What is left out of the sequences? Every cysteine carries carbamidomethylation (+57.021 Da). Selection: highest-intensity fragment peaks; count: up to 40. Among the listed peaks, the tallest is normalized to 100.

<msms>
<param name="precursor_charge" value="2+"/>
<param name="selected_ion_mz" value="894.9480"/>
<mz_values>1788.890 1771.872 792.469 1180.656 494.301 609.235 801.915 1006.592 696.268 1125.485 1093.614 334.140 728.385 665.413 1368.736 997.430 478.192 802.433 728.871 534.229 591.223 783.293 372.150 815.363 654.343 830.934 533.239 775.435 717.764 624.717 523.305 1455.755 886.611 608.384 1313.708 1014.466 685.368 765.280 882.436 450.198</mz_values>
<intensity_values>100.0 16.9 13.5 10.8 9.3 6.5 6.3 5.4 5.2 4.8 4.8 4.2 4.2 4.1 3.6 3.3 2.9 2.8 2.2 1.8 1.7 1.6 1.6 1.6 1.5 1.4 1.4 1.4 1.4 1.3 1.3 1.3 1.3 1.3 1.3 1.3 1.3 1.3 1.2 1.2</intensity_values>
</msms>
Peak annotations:
- y4, 494.301
- y7 +QGL, 792.469
- y8 +K(hib), 1006.592
- y9 +S, 1093.614
- y10 +S, 1180.656
- y12 +GM, 1368.736
- y13 +S, 1455.755
- y13(2+), 728.385
- y14(2+) +F, 801.915
- b3 +ADF, 334.140
- b5 +SG, 478.192
- b6 +M, 609.235
- b7 +S, 696.268
- b8 +S, 783.293
- b9 +K(hib), 997.430
- b10 +Q, 1125.485
- y7-17, 775.435
- b6-18, 591.223
- b8-18, 765.280
- a5, 450.198
- parent, 1788.890
Shortlist:
#1 ADFSGMSSK(hib)QGLFLSK [0.90]
Formula: C79H125N19O26S | Error: +2.8 ppm | Matched intensity: 80% | Backbone bonds with an ion: 10 of 15 | Measured neutral mass: 1787.881 Da

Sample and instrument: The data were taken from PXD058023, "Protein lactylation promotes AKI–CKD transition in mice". Species: Mus musculus. Recorded for this sample: material: kidney. Proteolytic enzyme: trypsin. These spectra were measured on timsTOF Pro. The peak lists were processed by MaxQuant, which moves fragments of known charge to their 1+ m/z.